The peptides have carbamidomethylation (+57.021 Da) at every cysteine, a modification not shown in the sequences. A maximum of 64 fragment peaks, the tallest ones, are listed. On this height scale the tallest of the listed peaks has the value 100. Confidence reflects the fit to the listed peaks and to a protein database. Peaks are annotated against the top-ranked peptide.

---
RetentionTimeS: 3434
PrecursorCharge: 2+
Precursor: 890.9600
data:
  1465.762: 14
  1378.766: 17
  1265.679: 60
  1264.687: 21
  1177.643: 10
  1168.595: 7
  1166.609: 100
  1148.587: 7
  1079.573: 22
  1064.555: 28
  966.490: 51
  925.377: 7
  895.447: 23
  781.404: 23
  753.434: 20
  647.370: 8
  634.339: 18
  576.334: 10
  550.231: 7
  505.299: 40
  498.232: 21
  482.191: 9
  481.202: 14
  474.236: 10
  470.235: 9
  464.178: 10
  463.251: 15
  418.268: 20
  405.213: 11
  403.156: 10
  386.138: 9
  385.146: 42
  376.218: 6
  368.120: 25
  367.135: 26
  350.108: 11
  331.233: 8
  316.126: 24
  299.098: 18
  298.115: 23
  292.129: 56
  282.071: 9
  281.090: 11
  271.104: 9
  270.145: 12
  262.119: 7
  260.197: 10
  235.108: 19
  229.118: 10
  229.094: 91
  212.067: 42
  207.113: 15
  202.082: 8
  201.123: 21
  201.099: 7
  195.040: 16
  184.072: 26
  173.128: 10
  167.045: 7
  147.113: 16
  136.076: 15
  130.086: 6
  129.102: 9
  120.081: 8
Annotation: 120.08 Imm-F | 129.10 y1-H2O | 130.09 y1-NH3 | 147.11 y1 | 173.13 internal SL-CO | 184.07 internal NS-H2O | 201.10 a2 | 201.12 internal SL | 202.08 internal NS | 212.07 b2-NH3 | 229.09 b2 | 260.20 y2 | 262.12 internal NF | 298.12 b3-H2O | 299.10 b3-NH3 | 316.13 b3 | 331.23 y3 | 385.15 b4-H2O | 386.14 b4-NH3 | 403.16 b4 | 418.27 y4 | 498.23 b5-H2O | 505.30 y5 | 634.34 y6 | 781.40 y7 | 895.45 y8 | 966.49 y9 | 1079.57 y10 | 1148.59 y11-H2O | 1166.61 y11 | 1265.68 y12 | 1378.77 y13
Putative peptide: NNSSLVSLANFESSALK
Est. probability: 99%
Modified residues: none
Formula: C76H125N21O28
Error: +2.9 ppm
Intensity explained: 64%
Bond coverage: 15 of 16
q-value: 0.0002
Probable second peptide in the scan: AYGLISLGSTTAALSGATK (2+), giving 235.11 b2 | 292.13 b3 | 376.22 y4 | 405.21 b4 | 463.25 y5 | 576.33 y6 | 647.37 y7 | 1064.56 y12 | 1177.64 y13

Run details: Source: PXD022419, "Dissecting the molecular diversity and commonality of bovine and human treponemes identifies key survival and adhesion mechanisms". Conditions of this sample: organism: Treponema pedis; material: cell pellet. The digest was prepared with trypsin. Acquisition was done on Q Exactive.